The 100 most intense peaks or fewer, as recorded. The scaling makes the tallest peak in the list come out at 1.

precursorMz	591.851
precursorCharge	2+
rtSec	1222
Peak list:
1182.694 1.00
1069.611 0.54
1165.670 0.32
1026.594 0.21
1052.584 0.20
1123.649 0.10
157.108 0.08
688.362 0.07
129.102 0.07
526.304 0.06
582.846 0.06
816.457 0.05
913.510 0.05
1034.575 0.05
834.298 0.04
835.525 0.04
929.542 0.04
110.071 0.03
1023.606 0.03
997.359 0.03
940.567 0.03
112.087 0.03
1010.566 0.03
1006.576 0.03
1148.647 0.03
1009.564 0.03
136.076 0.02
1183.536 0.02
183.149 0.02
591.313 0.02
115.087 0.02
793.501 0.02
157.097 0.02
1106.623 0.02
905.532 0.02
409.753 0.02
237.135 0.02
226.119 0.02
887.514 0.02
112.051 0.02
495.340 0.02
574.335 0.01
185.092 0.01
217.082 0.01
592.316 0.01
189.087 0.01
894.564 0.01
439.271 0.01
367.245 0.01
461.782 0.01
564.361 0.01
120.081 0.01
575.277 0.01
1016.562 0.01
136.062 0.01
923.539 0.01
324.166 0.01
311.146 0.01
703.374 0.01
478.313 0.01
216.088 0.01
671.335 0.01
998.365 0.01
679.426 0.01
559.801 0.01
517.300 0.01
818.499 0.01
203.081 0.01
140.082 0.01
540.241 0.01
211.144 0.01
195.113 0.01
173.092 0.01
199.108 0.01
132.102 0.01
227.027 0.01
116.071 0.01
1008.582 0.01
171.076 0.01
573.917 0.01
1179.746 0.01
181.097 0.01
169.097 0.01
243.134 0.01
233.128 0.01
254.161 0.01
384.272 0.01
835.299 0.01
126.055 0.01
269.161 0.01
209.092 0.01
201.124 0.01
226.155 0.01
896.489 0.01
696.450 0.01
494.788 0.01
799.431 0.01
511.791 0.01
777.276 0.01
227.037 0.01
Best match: RPIKPSRSEI
Confidence: firm
Calculated mass: 1181.6881 Da | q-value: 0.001 | From protein: Phosphatidylinositol 3,4,5-trisphosphate 5-phosphatase 1 (INPP5D, Q92835) | Location: 1120-1129 | Observed mass: 1181.687 Da | Residues whose order the peaks leave open: P5-S6
Peaks accounted for:
y1 132.102
y6 688.362
y7 816.457
y8 929.542
y9 1026.594
b2 254.161
b3 367.245
b4 495.340
b6 679.426
b7 835.525
b8^2+ 461.782
b9^2+ 526.304
y2-H2O 243.134
y6-NH3 671.335
y7-NH3 799.431
y9-H2O 1008.582
y9-NH3 1009.564
b2-NH3 237.135
b4-NH3 478.313
b7-NH3 818.499
b7-NH3^2+ 409.753
b8-NH3 905.532
b9-NH3 1034.575
b9-H2O^2+ 517.300
parent-H2O^2+ 582.846
parent 1182.694
imm R-NH3 112.087
y9-NH3 iso1 1010.566

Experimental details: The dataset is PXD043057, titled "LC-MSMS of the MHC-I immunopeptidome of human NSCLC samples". The biological source of the sample is Homo sapiens. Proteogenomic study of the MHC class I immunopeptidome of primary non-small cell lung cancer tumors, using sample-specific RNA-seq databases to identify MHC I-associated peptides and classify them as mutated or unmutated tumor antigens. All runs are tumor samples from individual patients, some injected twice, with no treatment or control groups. The analysis was done without digesting the sample with a protease. Instrument = orbitrap.